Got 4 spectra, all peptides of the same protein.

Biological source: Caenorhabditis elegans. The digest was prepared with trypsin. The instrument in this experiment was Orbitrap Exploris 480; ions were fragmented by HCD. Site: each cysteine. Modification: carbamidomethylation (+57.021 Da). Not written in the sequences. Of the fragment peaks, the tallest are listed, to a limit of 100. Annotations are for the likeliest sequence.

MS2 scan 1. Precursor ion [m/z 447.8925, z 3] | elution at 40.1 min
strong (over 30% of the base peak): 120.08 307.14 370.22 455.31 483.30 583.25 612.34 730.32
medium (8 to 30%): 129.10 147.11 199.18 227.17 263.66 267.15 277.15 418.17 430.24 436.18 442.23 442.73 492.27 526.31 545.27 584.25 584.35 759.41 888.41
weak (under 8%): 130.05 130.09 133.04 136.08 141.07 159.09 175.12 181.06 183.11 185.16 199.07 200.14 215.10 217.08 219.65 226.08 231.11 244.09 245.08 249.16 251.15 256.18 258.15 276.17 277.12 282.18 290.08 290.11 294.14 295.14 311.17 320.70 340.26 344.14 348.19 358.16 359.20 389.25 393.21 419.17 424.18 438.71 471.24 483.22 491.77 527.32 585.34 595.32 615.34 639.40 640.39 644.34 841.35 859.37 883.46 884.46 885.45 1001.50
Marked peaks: 120.08 b2-NH3(2+) | 129.10 y1-H2O | 130.09 y1-NH3 | 133.04 immonium C(cam) | 147.11 y1 | 256.18 b2 | 267.15 internal-FF-CO | 277.12 internal-EF | 290.08 internal-EC | 290.11 y2-NH3 | 295.14 internal-FF | 307.14 y2 | 370.22 b3 | 418.17 y3-H2O | 424.18 internal-EFF | 436.18 y3 | 455.31 a4 | 483.30 b4 | 583.25 y4 | 584.35 a5 | 595.32 b5-NH3 | 612.34 b5 | 730.32 y5 | 759.41 b6 | 841.35 y6-H2O
Hits:
- RVNLEFFECK, 0.99

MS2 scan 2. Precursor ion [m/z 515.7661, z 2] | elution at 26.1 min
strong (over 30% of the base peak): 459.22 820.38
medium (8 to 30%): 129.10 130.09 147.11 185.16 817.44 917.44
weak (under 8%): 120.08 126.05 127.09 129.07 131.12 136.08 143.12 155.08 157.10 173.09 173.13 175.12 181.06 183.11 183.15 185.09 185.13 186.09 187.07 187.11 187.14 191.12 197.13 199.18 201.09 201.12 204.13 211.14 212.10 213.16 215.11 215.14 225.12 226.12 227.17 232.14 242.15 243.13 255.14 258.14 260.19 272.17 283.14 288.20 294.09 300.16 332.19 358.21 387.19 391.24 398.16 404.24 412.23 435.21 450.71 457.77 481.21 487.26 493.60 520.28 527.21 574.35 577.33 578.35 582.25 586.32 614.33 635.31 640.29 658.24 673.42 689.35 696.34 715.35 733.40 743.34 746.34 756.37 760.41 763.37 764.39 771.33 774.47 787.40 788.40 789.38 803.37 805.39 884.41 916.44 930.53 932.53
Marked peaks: 127.09 internal-PG-CO | 129.10 y1-H2O | 130.09 y1-NH3 | 147.11 y1 | 155.08 internal-PG | 183.15 a2 | 186.09 internal-GQ | 211.14 b2 | 260.19 y2 | 283.14 internal-PGQ | 391.24 y3 | 450.71 y8-NH3(2+) | 459.22 y8(2+) | 520.28 y4 | 527.21 internal-PGQDE | 635.31 y5 | 640.29 b6 | 658.24 internal-PGQDEM | 743.34 a7 | 746.34 y6-NH3 | 763.37 y6 | 771.33 b7 | 820.38 y7 | 884.41 b8 | 917.44 y8
Hits:
- LPGQDEMIK, 0.99

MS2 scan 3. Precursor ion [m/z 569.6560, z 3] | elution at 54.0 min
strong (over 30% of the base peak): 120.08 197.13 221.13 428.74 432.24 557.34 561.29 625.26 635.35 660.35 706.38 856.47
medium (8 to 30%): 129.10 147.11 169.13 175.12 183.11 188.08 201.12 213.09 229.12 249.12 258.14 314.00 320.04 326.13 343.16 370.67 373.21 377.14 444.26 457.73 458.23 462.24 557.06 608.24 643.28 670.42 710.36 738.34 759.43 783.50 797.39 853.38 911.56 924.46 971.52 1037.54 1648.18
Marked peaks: 175.12 y1 | 370.67 b7(2+) | 373.21 y3 | 444.26 y4 | 557.34 y5 | 625.26 b6-H2O | 643.28 b6 | 670.42 y6 | 783.50 y7 | 924.46 b9 | 1037.54 b10
Hits:
- ARQDDGPLALILAPTR, 0.99

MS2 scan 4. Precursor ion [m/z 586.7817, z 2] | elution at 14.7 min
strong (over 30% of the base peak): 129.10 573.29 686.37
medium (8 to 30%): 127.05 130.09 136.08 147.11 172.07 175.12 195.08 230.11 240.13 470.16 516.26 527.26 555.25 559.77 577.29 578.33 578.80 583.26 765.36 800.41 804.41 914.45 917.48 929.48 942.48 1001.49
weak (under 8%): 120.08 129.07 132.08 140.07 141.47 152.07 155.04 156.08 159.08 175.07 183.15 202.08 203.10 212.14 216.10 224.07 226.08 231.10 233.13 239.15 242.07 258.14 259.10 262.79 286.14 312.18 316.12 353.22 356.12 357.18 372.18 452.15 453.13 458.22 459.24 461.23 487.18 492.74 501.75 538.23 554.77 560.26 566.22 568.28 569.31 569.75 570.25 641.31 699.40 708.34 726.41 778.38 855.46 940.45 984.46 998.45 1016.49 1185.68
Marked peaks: 120.08 immonium F | 155.04 b2-NH3 | 172.07 b2 | 175.12 y1 | 242.07 b3-NH3 | 259.10 b3 | 312.18 y2 | 316.12 internal-NSN | 356.12 b4-NH3 | 459.24 y3 | 470.16 b5-NH3 | 487.18 b5 | 492.74 y9-NH3(2+) | 516.26 y4 | 573.29 y5 | 686.37 y6 | 800.41 y7 | 914.45 y8 | 984.46 y9-NH3 | 998.45 b10 | 1001.49 y9
Hits:
- GNSNNIGGFHR, 0.99

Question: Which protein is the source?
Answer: DEAD-box ATP-dependent RNA helicase rde-12 (rde-12, P90897).

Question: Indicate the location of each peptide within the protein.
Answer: GNSNNIGGFHR (310-320), ARQDDGPLALILAPTR (453-468), LPGQDEMIK (596-604), RVNLEFFECK (615-624).

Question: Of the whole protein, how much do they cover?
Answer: The covered part amounts to 46 of 959 residues (5%).